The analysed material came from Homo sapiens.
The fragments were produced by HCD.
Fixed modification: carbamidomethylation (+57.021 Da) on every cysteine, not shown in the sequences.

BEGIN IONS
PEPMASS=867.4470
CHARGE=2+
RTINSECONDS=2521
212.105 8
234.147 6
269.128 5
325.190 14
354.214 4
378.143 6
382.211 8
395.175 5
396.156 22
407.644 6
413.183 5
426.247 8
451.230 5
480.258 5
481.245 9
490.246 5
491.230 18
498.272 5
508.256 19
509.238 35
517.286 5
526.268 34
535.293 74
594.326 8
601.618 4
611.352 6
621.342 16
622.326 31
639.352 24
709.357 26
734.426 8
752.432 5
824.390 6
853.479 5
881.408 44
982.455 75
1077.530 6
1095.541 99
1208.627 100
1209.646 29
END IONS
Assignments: 234.147 is y(2) +SK; 535.293 is y(5) +PGF; 622.326 is y(6) +S; 709.357 is y(7) +S; 824.390 is y(8) +D; 881.408 is y(9) +G; 982.455 is y(10) +T; 1095.541 is y(11) +L; 1208.627 is y(12) +I; 413.183 is b(5); 526.268 is b(6) +I; 639.352 is b(7) +I; 752.432 is b(8) +L; 853.479 is b(9) +T; 517.286 is y(5)-18; 1077.530 is y(11)-18; 395.175 is b(5)-18; 396.156 is b(5)-17; 508.256 is b(6)-18; 509.238 is b(6)-17; 621.342 is b(7)-18; 734.426 is b(8)-18; 498.272 is a(6); 212.105 is internal PN; 269.128 is internal GPN; 325.190 is internal PNI; 382.211 is internal GPNI
Best match: GSGPNIILTGDSSPGFSK
P(correct): 0.99
Chemical formula: C75H120N20O27
Error: +9.4 ppm
Cleavages seen: 10 of 17
Species: Homo sapiens
Measured neutral mass: 1732.879 Da
Order not fixed by the main ion series: G1-N5, P14-F16, S17-K18